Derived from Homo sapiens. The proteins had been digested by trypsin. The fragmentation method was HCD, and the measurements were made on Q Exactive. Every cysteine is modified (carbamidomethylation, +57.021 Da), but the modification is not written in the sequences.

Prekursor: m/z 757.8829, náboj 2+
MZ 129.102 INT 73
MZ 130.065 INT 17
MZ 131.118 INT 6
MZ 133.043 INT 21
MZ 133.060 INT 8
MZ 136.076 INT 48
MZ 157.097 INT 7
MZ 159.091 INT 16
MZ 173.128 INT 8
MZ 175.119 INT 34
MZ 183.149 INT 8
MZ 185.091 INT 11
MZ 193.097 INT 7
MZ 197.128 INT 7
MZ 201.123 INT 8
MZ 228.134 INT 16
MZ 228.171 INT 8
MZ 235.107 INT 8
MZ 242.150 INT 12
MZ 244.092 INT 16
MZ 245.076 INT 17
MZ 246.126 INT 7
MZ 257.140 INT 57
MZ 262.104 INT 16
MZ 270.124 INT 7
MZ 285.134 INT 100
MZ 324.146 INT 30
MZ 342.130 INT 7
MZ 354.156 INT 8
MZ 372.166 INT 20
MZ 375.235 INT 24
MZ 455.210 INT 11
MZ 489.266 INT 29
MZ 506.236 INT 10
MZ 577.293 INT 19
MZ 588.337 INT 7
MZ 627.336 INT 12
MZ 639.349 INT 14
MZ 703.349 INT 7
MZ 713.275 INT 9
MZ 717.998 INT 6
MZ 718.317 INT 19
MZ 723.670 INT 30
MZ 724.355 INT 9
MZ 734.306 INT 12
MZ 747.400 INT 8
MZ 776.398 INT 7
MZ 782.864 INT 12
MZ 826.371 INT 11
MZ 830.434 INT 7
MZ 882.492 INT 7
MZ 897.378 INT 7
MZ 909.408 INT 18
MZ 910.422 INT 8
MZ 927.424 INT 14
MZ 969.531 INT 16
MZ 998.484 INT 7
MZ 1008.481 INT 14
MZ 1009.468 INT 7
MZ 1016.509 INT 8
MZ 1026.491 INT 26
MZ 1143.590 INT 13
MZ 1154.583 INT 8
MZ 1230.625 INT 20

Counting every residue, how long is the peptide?
Its length is 13 residues.

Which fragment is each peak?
[(262.104, "y2 +QD"), (489.266, "y4 +KV"), (588.337, "y5 +V"), (1143.590, "y10"), (1230.625, "y11 +S"), (285.134, "b2 +HF"), (372.166, "b3 +S"), (826.371, "b7"), (927.424, "b8 +T"), (1026.491, "b9 +V"), (1154.583, "b10 +K"), (627.336, "b11²⁺ +V"), (244.092, "y2-H2O"), (245.076, "y2-NH3"), (354.156, "b3-H2O"), (909.408, "b8-H2O"), (455.210, "b8-H2O²⁺"), (1008.481, "b9-H2O"), (257.140, "a2"), (157.097, "int(SP-CO)"), (173.128, "int(TV-CO)"), (185.091, "int(SP)"), (201.123, "int(TV)"), (228.134, "int(VQ)"), (228.171, "int(VK)"), (235.107, "int(FS)"), (342.130, "int(PED)")]

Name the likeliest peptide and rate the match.
HFSPEDLTVKVQD
Posterior probability: 0.99

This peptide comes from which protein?
Alpha-crystallin A chain (CRYAA, P02489), residues 79 to 91.

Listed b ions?
b2, b3, b7, b8, b9, b10 and b11.

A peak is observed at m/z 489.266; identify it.
The ion observed at m/z 489.266 is y4. It represents the last 4 residues (KVQD), charge 1+.

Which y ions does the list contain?
y2, y4, y5, y10 and y11.